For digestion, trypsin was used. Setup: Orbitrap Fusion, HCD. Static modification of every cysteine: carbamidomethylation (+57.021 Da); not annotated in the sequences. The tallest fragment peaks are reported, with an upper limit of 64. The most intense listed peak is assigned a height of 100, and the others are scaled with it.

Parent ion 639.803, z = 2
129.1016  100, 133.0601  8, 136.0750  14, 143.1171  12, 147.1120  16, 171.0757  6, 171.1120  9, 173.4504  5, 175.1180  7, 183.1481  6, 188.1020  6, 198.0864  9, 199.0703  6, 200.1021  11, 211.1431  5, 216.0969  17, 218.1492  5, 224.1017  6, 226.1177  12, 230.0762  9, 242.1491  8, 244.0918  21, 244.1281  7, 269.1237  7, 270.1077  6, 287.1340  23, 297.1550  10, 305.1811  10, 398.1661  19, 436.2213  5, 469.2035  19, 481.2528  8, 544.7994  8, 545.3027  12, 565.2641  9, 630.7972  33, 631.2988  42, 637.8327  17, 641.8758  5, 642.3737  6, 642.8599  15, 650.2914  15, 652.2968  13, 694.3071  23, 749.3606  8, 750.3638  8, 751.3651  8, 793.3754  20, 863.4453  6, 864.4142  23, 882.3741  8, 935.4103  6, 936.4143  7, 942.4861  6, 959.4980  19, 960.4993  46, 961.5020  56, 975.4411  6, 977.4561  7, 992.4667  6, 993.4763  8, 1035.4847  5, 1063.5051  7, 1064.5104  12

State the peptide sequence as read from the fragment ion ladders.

Precursor: m/z 639.803; charge: 2+; neutral mass: 1277.591 Da.

The y ions, taken from the C-terminus, build up from water plus a proton (19.018):
y1 147.1120: +128.0942 = K
y2 218.1492: +71.0372 = A
y3 305.1811: +87.0319 = S
y4 436.2213: +131.0402 = M
y5 565.2641: +129.0428 = E
y6 694.3071: +129.0430 = E
y7 793.3754: +99.0683 = V
y8 864.4142: +71.0388 = A
y9 992.4667: +128.0525 = Q
y10 1063.5051: +71.0384 = A
Final y -> MH+: 215.09 = perhaps N + T, or Q + S (order unknown)

b series read N-terminus first; origin at a proton (1.007):
b2 216.0969: +215.0896 = perhaps N + T, or Q + S (order unknown)
b3 287.1340: +71.0371 = A

What the steps support is {215.0896}AQAVEEMSAK; they leave the rest open.

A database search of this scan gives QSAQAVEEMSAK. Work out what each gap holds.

QS accounts for the 215.0896 gap (calc. 215.091).
Its calculated mass is 1277.592 Da, and the precursor gives 1277.591.

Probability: 0.99
Assignments: 147.1120 [y_1], 218.1492 [y_2], 305.1811 [y_3], 436.2213 [y_4], 565.2641 [y_5], 694.3071 [y_6], 793.3754 [y_7], 864.4142 [y_8], 992.4667 [y_9], 1063.5051 [y_10], 216.0969 [b_2], 287.1340 [b_3], 129.1016 [y_1-H2O], 975.4411 [y_9-NH3], 198.0864 [b_2-H2O], 199.0703 [b_2-NH3], 269.1237 [b_3-H2O], 270.1077 [b_3-NH3], 398.1661 [b_4-NH3], 469.2035 [b_5-NH3], 188.1020 [a_2], 630.7972 [p-H2O²⁺], 631.2988 [p-H2O²⁺+i]